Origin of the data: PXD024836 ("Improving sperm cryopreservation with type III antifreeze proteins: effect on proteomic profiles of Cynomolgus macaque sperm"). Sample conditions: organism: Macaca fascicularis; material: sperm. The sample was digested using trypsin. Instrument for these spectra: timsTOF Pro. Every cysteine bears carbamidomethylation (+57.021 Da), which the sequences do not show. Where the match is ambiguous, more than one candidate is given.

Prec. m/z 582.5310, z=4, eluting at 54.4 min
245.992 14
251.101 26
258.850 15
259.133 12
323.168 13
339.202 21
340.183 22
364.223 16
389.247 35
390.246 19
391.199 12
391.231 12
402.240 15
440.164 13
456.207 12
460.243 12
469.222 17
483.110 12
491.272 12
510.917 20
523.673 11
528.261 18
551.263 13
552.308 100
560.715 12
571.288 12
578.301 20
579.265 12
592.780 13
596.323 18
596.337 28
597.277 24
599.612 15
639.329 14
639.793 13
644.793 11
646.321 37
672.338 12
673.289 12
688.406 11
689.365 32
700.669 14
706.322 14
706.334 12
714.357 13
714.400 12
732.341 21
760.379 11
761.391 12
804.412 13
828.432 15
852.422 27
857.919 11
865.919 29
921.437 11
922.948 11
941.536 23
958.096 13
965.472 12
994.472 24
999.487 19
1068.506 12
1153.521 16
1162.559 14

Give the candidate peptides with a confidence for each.
  PLEEQPDKLDYFYHYLTR	99%

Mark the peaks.
259.133 = y2-NH3, 340.183 = b3, 389.247 = y3, 469.222 = b4, 552.308 = y4, 579.265 = b5-H2O, 597.277 = b5, 672.338 = y5-NH3, 689.365 = y5, 706.334 = y16^3, 852.422 = y6, 865.919 = y13^2, 921.437 = y14-NH3^2, 994.472 = y15^2, 999.487 = y7, 1068.506 = b17-NH3^2, 1162.559 = y8